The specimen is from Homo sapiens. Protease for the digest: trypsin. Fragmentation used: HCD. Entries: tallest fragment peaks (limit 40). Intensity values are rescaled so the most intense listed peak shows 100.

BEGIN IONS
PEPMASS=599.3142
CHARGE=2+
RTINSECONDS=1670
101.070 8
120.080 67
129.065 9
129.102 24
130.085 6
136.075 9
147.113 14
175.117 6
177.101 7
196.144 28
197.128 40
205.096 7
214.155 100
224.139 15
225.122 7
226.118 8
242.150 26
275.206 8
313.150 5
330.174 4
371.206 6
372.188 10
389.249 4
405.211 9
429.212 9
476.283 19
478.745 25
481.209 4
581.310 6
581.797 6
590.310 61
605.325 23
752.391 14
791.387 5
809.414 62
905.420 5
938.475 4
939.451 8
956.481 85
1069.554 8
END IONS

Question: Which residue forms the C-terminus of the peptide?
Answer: Lysine, symbol K.

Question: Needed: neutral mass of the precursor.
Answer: 1196.614 Da; that is (m/z − 1.00728) times 2.

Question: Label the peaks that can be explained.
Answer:
  147.113 y1 +K
  275.206 y2 +K
  389.249 y3 +N
  476.283 y4 +S
  605.325 y5 +E
  752.391 y6 +F
  809.414 y7 +G
  405.211 y7²⁺
  956.481 y8 +F
  478.745 y8²⁺
  1069.554 y9 +I
  242.150 b2 +QI
  129.102 y1-H2O
  130.085 y1-NH3
  938.475 y8-H2O
  939.451 y8-NH3
  224.139 b2-H2O
  225.122 b2-NH3
  371.206 b3-H2O
  372.188 b3-NH3
  429.212 b4-NH3
  905.420 b8-H2O
  101.070 a1
  214.155 a2
  590.310 precursor-H2O²⁺
  177.101 internal FG-CO
  205.096 internal FG
  330.174 internal SNK
  481.209 internal FGFE
  120.080 imm F

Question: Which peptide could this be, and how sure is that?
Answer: QIFGFESNKK
Confidence: almost certain, 99%

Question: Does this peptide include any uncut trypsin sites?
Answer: 1, located after K9.